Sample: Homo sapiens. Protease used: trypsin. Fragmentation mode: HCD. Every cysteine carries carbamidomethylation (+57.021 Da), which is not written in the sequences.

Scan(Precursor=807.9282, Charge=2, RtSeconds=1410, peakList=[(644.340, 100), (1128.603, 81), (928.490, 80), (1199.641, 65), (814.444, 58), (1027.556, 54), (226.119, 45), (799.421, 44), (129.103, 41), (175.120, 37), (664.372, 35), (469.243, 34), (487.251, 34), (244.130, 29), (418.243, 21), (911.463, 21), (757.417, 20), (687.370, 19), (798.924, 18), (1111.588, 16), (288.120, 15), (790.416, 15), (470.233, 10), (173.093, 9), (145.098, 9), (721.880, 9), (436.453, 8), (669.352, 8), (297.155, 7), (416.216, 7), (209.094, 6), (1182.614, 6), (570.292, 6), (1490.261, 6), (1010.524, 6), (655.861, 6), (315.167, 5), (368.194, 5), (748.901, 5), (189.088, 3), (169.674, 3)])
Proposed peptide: TADKATVNGLPEKDR
Reliability: 0.99
Modifications: none
Theoretical neutral mass: 1613.8373 Da
Mass error: +2.8 ppm
Intensity explained: 85%
Bonds covered: 11 of 14
Species: Homo sapiens
Neutral mass: 1613.842 Da
Stretches of unproven order: T1-A2, P11-E12, K13-D14
What each peak is: y1 = 175.120, y3 = 418.243, y5 = 644.340, y6 = 757.417, y7 = 814.444, y8 = 928.490, y9 = 1027.556, y10 = 1128.603, y11 = 1199.641, y12++ = 664.372, y13++ = 721.880, b2 = 173.093, b3 = 288.120, b4 = 416.216, b5 = 487.251, b7 = 687.370, y8-NH3 = 911.463, y9-NH3 = 1010.524, y10-NH3 = 1111.588, y11-NH3 = 1182.614, y12-NH3++ = 655.861, b5-H2O = 469.243, b6-H2O = 570.292, b7-H2O = 669.352, a2 = 145.098, p-H2O++ = 798.924, p-NH3++ = 799.421, internal DK = 244.130, internal ADK = 315.167